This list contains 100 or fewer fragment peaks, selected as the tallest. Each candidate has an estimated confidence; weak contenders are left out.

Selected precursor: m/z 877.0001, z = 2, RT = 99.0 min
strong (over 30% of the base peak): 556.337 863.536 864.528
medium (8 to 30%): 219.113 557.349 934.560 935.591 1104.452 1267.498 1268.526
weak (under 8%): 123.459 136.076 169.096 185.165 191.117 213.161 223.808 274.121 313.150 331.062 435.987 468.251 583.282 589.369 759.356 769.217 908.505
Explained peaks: 556.337: y5, 863.536: y8, 934.560: y9, 219.113: b2, 191.117: a2, 169.096: int. AP, 589.369: int. PPLPAL
Top candidate: AFLSTALDAPPLPALQK
Probability: 0.90
Modified residues: none
Elemental formula: C82H133N19O23
Calculated monoisotopic mass: 1751.9822 Da
Mass error: +2.0 ppm
Cleavages seen: 4 of 16
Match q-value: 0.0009
Protein: Putative ATP-dependent RNA helicase YLR419W (YLR419W, Q06698)
Taxon: Saccharomyces cerevisiae
Residues the ladder does not order: A1-F2, L3-D8, P10-L12, P13-K17

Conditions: In terms of species, the sample is from Saccharomyces cerevisiae. Conditions of this sample: strain: S288c (ATCC 204508); material: tryptic digest of whole cells with spiked-in protein digests; spike-in mixture: sample 1. Proteins were subjected to digestion with trypsin. The instrument was Q Exactive, and the fragmentation method was HCD.